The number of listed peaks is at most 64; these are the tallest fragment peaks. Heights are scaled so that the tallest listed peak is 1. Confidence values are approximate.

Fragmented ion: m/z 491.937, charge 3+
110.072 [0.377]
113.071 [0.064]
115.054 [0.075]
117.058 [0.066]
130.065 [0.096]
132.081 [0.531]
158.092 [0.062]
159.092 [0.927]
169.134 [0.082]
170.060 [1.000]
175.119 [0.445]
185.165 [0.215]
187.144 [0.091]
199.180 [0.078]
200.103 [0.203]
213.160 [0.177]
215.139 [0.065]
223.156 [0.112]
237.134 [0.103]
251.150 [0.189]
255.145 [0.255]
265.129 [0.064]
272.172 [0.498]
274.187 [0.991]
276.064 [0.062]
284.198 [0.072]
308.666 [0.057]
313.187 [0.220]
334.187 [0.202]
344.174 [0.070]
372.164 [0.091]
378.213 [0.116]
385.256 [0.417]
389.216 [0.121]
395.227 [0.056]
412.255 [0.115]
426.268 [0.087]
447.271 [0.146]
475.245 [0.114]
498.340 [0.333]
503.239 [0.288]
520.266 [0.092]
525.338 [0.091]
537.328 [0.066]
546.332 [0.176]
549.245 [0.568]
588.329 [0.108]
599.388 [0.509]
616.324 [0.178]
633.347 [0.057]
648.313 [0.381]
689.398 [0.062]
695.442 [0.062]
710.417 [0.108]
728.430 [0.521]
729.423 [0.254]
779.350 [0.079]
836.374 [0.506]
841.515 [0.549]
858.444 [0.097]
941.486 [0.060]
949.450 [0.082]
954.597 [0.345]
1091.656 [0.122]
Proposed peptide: VLAQLLGMVC[+57.0215]DVR (0.99)
Modifications: carbamidomethylation on C10
Elemental formula: C63H112N18O18S2
Calculated monoisotopic mass: 1472.7843 Da
Bond coverage: 11 of 12
Neutral mass: 1472.789 Da
Stretches of unproven order: V1-L2
Fragment matches: 274.187 = y2, 549.245 = y4, 836.374 = y7, 175.119 = y1, 648.313 = y5, 313.187 = int(LAQ), 185.165 = a2, 213.160 = b2, 389.216 = y3, 412.255 = b4, 525.338 = b5, 426.268 = int(LAQL), 779.350 = y6, 284.198 = b3, 695.442 = b7, 158.092 = y1-NH3, 395.227 = b4-NH3

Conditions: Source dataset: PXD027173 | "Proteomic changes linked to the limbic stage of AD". This one is from Homo sapiens. Digestion protease: trypsin. Fragment spectra were generated by HCD and measured on Q Exactive HF.